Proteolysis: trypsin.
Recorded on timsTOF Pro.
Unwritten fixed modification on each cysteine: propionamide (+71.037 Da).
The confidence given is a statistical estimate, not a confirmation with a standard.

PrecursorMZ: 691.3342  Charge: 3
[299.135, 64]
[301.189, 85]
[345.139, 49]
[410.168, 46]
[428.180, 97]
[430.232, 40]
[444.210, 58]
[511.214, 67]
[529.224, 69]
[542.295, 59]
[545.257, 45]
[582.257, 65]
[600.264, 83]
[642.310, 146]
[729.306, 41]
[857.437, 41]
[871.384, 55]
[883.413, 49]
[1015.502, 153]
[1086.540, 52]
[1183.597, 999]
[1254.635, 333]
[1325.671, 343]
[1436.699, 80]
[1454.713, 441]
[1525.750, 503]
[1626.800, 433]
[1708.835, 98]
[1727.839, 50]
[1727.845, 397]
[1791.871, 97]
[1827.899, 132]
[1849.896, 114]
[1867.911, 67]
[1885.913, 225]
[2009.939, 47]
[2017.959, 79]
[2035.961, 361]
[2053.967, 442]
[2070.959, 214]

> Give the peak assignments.
301.189 y3 | 430.232 y4 | 545.257 y5 | 642.310 y6 | 857.437 y8 | 1015.502 y10 | 1086.540 y11 | 1183.597 y12 | 1254.635 y13 | 1325.671 y14 | 1454.713 y15 | 1525.750 y16 | 1626.800 y17 | 1727.845 y18 | 1885.913 y20 | 345.139 b4 | 1436.699 y15-H2O | 1867.911 y20-H2O | 428.180 b5-H2O | 529.224 b6-H2O | 600.264 b7-H2O | 729.306 b8-H2O | 871.384 b10-H2O | 542.295 internal PATGSK

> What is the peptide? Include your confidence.
GEGTTTAEAAPATGSKPDEPGK
Est. probability: 99%

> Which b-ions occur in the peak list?
b4.

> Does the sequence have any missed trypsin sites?
Missed cleavages: none.

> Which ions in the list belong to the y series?
y3, y4, y5, y6, y8, y10, y11, y12, y13, y14, y15, y16, y17, y18 and y20.